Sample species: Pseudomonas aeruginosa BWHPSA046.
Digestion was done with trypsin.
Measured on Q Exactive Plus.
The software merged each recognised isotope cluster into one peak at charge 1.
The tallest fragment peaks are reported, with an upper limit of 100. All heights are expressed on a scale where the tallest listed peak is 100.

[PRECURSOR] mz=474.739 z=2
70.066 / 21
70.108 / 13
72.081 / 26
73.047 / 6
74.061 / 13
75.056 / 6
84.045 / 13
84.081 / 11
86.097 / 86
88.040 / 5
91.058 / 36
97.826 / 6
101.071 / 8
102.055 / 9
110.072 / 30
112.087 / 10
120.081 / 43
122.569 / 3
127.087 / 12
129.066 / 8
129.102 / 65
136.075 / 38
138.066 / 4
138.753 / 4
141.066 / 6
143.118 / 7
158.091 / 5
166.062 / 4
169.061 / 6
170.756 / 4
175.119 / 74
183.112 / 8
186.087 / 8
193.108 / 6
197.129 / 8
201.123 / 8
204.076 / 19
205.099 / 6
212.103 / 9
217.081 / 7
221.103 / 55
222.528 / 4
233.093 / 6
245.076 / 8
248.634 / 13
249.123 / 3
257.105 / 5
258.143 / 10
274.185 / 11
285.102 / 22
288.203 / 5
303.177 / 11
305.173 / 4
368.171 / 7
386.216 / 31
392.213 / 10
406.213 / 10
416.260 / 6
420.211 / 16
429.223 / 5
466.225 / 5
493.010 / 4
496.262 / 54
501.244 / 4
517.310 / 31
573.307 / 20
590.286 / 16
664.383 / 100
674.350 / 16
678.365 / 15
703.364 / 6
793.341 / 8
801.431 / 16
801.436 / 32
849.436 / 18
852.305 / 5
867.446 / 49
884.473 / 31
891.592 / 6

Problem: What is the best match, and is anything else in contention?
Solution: M(+15.99)HFTIQR, 99%

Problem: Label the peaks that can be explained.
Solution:
- immonium T, 74.061
- immonium Q-17, 84.045
- immonium L/I, 86.097
- immonium Q, 101.071
- immonium H, 110.072
- immonium R-17, 112.087
- immonium F, 120.081
- y1-17, 158.091
- y1, 175.119
- b2-64, 221.103
- a2, 257.105
- b2, 285.102
- y2, 303.177
- b3-64, 368.171
- y6-18(2+), 392.213
- y3, 416.260
- p-17(2+), 466.225
- y4, 517.310
- y5, 664.383
- y6, 801.436

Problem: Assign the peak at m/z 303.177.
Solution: Ion: y2. m/z: 303.177. Corresponds to the last 2 residues (QR), charge 1+.